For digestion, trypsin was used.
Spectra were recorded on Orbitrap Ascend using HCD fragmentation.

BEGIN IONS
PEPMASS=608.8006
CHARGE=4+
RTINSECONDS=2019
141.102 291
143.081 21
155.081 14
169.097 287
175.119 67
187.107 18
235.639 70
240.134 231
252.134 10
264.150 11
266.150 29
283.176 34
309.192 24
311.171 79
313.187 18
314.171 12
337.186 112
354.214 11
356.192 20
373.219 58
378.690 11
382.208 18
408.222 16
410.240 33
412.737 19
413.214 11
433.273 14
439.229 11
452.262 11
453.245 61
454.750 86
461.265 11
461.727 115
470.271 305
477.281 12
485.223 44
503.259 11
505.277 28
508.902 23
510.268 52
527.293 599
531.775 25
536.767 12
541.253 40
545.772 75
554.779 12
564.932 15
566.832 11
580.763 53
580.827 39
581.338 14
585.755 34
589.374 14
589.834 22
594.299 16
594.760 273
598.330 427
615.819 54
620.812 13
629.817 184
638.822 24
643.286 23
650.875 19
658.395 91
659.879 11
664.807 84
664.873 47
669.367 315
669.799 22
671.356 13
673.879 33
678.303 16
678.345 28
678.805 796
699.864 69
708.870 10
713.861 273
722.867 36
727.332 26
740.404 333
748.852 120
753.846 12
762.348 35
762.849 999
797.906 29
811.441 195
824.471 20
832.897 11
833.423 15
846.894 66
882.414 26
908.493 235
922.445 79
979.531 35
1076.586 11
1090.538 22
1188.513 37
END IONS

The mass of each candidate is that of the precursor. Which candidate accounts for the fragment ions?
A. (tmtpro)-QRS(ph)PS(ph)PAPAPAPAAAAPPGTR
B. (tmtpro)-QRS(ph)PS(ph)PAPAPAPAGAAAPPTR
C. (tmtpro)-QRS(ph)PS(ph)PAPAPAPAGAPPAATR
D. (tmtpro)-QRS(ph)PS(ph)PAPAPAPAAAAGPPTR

The answer is (tmtpro)-QRS(ph)PS(ph)PAPAPAPAAAAGPPTR, option D. For the b and y ions, the match counts are 22 for A, 20 for B, 17 for C and 25 for D.

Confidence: 0.99
Peak identities:
y_1+: 175.119
y_3+: 373.219
y_4+: 470.271
y_4++: 235.639
y_5+: 527.293
y_5++: 264.150
y_6+: 598.330
y_7+: 669.367
y_8+: 740.404
y_9+: 811.441
y_10+: 908.493
y_10++: 454.750
y_11+: 979.531
y_12+: 1076.586
b_1+: 433.273
b_2+: 589.374
b_3++: 378.690
b_7+: 1188.513
b_7++: 594.760
b_8++: 643.286
b_9++: 678.805
b_10++: 727.332
b_11++: 762.849
b_13++: 846.894
b_14++: 882.414
y_3-NH3+: 356.192
y_4-H2O+: 452.262
y_4-NH3+: 453.245
y_5-NH3+: 510.268
b_3-H3PO4+: 658.395
b_5-H3PO4+: 922.445
b_5-H3PO4++: 461.727
b_7-H3PO4+: 1090.538
b_7-H3PO4++: 545.772
b_7-H2O++: 585.755
b_8-H3PO4++: 594.299
b_9-H3PO4++: 629.817
b_9-H2O++: 669.799
b_10-H3PO4++: 678.345
b_11-H3PO4++: 713.861
b_11-H2O++: 753.846
b_13-H3PO4++: 797.906
b_14-H3PO4++: 833.423
internal-PA-CO: 141.102
internal-AA: 143.081
internal-GP: 155.081
internal-PA: 169.097
internal-APA: 240.134
internal-GPP: 252.134
internal-PAP: 266.150
internal-APAA: 311.171
internal-PAPA: 337.186
internal-PAAAA: 382.208
internal-PAPAA: 408.222
internal-PAAAAG: 439.229
internal-PAPAPA: 505.277